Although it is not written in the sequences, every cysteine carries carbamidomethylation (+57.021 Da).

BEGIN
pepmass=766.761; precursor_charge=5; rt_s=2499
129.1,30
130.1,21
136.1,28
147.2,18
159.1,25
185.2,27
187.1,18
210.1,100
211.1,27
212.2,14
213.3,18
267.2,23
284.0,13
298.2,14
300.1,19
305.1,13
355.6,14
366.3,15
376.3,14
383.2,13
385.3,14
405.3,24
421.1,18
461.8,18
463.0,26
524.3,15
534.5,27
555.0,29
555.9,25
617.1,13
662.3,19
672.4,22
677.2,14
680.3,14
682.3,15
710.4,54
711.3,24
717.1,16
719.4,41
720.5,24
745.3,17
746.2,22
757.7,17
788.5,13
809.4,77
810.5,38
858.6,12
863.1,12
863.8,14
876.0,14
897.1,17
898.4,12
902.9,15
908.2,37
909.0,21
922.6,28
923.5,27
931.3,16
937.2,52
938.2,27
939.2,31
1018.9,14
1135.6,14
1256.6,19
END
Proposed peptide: HEVTGWVLVSPLSKEDAGEYECHASNSQGQASASAK (prob. 99%)
PTMs: only the fixed ones
Elemental formula: C162H249N47O59S
Calculated monoisotopic mass: 3828.7649 Da
Share of listed intensity explained: 48%
Bond coverage: 17 of 35
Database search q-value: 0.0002
Organism: Homo sapiens
Precursor neutral mass: 3828.769 Da
Residues the ladder does not order: H1-E2, T4-G5, P11-L12, S13-C22, H23-A24, S25-Q28, A31-S32, S34-A35
Fragment annotation: 129.1 (y1-H2O), 136.1 (imm Y), 147.2 (y1), 159.1 (imm W), 267.2 (b2), 305.1 (y3), 355.6 (b6²⁺), 366.3 (b3), 376.3 (y4), 405.3 (b7²⁺), 461.8 (b8²⁺), 524.3 (b5), 534.5 (y6), 555.0 (b10²⁺), 662.3 (y7), 672.4 (y14²⁺), 710.4 (b6), 711.3 (b6 isotope), 719.4 (y8), 720.5 (y8 isotope), 809.4 (b7 or y23³⁺), 908.2 (y26³⁺), 922.6 (b8), 937.2 (y27³⁺), 1135.6 (y12), 1256.6 (y24²⁺)

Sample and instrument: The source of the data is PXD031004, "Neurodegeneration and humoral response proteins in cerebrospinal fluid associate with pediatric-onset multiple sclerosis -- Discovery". Sample: Homo sapiens. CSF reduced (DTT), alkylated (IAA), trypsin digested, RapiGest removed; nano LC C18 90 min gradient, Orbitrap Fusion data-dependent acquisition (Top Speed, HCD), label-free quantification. Recorded for this sample: material: cerebrospinal fluid; time: first demyelinating attack. Proteolysis: trypsin. The data come from Orbitrap Fusion. Fragment tolerance: 0.5 m/z.